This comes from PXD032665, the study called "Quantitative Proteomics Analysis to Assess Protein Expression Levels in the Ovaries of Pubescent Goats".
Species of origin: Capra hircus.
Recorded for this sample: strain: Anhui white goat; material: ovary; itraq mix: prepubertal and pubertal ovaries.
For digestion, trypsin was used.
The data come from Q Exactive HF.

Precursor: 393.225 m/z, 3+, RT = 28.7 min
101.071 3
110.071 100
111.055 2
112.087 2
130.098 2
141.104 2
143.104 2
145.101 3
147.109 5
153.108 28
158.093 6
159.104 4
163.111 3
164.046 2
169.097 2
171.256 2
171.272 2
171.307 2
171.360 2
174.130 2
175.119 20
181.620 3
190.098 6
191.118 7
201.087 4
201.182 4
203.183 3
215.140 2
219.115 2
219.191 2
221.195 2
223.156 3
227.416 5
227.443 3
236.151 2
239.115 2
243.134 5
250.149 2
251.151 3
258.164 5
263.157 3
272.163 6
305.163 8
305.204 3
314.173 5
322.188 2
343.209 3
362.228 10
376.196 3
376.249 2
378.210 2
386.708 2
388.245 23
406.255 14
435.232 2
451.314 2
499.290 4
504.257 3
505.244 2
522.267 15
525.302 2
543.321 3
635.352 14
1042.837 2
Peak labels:
| m/z | ion |
|---|---|
| 110.071 | imm. H |
| 112.087 | imm. R-17 |
| 158.093 | y1-17 |
| 175.119 | y1 |
| 191.118 | internal-AF-28 |
| 201.087 | internal-EA |
| 215.140 | internal-LE-28 |
| 219.115 | internal-AF |
| 223.156 | internal-HL-28 |
| 243.134 | internal-LE |
| 251.151 | internal-HL |
| 263.157 | b2-18(2+) |
| 272.163 | b2(2+) |
| 305.163 | y2-17 |
| 314.173 | internal-LEA |
| 322.188 | y2 |
| 376.196 | y3-17 |
| 386.708 | y6(2+) |
| 504.257 | y4-18 |
| 505.244 | y4-17 |
| 522.267 | y4 |
| 543.321 | b2 |
| 635.352 | y5 |
Best hit: [+304.2054]-THLEAFR
Match confidence: very high, 98%
Formula: C46[13C]7H84N15[15N]O14 | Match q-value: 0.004 | Protein: Ubiquitin carboxyl-terminal hydrolase 34 (USP34, A0A452EP05) | Protein's organism: Capra hircus | Order not shown by the fragments: E4-A5